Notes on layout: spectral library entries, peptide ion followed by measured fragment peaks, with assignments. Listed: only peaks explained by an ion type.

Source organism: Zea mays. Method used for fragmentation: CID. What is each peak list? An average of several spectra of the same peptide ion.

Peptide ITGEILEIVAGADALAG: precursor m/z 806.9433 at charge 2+
1353.709;28 b14,
1282.671;19 b13,
1167.646;14 b12,
1096.610;18 b11,
1039.589;39 b10,
968.552;68 b9,
869.485;73 b8,
857.466;17 y10,
851.475;9 b8-H2O,
756.402;100 b7,
744.377;35 y9,
738.391;13 b7-H2O,
645.310;36 y8,
627.361;44 b6,
574.274;14 y7,
514.279;43 b5,
486.284;13 a5,
428.206;17 y5-H2O,
401.196;28 b4
Match probability: 0.99